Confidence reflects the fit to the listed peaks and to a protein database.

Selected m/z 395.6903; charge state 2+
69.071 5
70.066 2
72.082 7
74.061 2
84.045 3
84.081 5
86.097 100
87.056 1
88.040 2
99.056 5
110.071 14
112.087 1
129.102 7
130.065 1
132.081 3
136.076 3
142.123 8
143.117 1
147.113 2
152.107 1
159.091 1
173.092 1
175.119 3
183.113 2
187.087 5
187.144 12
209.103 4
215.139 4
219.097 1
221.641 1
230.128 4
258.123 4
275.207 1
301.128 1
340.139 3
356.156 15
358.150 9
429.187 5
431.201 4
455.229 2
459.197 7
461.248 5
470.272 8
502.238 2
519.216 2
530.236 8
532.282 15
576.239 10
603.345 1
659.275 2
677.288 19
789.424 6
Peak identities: 219.097 = y(2)+, 356.156 = y(3)+, 519.216 = y(4)+, 576.239 = y(5)+, 677.288 = y(6)+, 215.139 = b(2)+, 659.275 = y(6)-H2O+, 187.144 = a(2)+, 209.103 = HA internal, 301.128 = YH internal, 358.150 = GYH internal, 429.187 = GYHA internal, 459.197 = TGYH internal, 74.061 = immonium T, 84.045 = immonium E-H2O, 86.097 = immonium L/I, 110.071 = immonium H, 136.076 = immonium Y
Peptide: ITGYHAE [tentative, 50%]; else LTGYHAE [tentative, 50%]
The I/L forms fit the peaks equally well.

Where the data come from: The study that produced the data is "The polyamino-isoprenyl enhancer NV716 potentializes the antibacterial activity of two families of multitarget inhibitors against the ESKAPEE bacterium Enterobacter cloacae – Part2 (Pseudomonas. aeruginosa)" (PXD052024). Species of origin: Pseudomonas aeruginosa BWHPSA046. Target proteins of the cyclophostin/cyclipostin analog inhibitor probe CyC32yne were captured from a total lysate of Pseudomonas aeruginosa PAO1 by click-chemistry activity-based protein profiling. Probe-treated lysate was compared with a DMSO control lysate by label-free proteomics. Proteolysis: trypsin. Measurements were performed with Q Exactive Plus as the instrument. Note that fragments of known charge are reported as if singly charged.